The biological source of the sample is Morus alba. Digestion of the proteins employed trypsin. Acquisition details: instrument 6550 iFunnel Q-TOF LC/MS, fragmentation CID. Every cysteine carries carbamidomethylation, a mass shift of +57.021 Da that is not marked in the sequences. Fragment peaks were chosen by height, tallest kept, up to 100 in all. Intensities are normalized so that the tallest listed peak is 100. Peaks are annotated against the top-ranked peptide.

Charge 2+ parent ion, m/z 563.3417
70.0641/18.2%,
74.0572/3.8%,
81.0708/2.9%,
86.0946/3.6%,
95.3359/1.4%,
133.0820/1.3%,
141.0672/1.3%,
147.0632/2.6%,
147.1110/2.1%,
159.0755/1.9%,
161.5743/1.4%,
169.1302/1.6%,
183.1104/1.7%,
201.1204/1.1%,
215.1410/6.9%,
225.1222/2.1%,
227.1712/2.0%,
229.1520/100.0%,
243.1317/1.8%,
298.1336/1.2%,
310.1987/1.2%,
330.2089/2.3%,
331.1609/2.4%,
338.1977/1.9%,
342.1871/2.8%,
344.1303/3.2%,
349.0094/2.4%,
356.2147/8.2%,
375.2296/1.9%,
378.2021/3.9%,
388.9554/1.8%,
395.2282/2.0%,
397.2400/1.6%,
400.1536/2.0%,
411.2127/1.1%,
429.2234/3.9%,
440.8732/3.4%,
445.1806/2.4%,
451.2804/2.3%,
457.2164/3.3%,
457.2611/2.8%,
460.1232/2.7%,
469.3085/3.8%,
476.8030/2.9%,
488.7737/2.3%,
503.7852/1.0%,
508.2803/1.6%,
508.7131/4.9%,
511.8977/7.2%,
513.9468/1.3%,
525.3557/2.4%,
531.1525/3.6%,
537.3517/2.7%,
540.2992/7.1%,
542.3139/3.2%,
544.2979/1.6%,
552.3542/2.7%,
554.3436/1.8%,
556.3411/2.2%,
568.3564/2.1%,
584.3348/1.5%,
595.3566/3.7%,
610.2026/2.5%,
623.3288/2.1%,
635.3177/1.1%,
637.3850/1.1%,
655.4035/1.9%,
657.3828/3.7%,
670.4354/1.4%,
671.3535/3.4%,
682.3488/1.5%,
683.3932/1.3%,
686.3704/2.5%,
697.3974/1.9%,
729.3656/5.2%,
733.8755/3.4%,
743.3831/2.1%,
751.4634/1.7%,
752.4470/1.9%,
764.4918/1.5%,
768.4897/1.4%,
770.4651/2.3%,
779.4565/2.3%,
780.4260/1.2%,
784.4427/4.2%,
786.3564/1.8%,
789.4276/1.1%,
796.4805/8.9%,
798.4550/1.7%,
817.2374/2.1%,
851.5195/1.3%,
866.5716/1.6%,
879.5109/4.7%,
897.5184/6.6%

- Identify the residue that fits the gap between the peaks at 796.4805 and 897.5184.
  The separation is 101.0379, consistent with threonine (T) at residue mass 101.0477.

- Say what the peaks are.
    229.1520 y2
  330.2089 y3
  544.2979 y5
  657.3828 y6
  770.4651 y7
  243.1317 b2
  356.2147 b3
  469.3085 b4
  796.4805 b7
  897.5184 b8
  752.4470 y7-H2O
  225.1222 b2-H2O
  879.5109 b8-H2O
  215.1410 a2
  768.4897 a7
  554.3436 prec-H2O^2
  70.0641 P immonium
  86.0946 L/I immonium

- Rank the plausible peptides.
  ELLLLDVTPL 95%

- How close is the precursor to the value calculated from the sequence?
  Theory gives m/z 563.3419; the error is then -0.4 ppm.

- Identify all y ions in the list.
  y2, y3, y5, y6 and y7.

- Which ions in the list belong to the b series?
  b2, b3, b4, b7 and b8.

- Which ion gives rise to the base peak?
  Ion: y2. m/z: 229.1520. Corresponds to the last 2 residues (PL), charge 1+.